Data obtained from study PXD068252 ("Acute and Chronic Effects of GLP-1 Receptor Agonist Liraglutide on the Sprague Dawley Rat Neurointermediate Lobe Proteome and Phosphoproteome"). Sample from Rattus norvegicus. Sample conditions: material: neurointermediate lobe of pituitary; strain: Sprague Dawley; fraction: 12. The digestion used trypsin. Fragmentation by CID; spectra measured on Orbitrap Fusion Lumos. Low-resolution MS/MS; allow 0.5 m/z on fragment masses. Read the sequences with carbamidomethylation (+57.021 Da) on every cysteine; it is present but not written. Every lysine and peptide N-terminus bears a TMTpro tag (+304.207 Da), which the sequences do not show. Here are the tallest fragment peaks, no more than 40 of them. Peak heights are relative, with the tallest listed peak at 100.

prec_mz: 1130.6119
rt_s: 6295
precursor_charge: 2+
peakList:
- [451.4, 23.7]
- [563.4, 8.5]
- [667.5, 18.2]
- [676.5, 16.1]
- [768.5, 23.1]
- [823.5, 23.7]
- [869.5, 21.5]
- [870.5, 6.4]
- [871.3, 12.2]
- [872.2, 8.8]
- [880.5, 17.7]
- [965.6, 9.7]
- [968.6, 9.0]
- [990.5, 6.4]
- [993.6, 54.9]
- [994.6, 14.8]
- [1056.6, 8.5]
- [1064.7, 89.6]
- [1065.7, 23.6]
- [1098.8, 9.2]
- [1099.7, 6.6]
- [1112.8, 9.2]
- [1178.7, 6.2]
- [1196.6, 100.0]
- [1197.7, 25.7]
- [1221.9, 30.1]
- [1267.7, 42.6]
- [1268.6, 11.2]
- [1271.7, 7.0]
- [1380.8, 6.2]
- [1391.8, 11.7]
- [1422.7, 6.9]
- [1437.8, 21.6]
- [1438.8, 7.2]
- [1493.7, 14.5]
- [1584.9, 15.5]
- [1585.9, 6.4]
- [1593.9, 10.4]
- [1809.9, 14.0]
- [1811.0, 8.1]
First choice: GNSIFGLAPMVSDTDK
Probability correct: 99%
Alternatives: none found
Theoretical neutral mass: 2259.2066 Da
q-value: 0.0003
Species: Rattus norvegicus
Order taken from the database: G1-S3, P9-M10, S12-D13, T14-D15
Marked peaks: 1196.6 y8; 1064.7 b8; 993.6 b7; 1267.7 y9; 1197.7 y8 iso1; 451.4 y1; 823.5 b5; 1065.7 b8 iso1; 1437.8 y11; 869.5 y5; 667.5 y3; 880.5 b6; 676.5 b4; 1584.9 y12; 994.6 b7 iso1; 1809.9 b15; 1391.8 b11; 1268.6 y9 iso1; 1593.9 b13; 965.6 a7; 968.6 y6; 563.4 b3; 1811.0 b15 iso1; 1438.8 y11 iso1; 870.5 y5 iso1; 1585.9 y12 iso1; 1380.8 y10; 1178.7 y8-H2O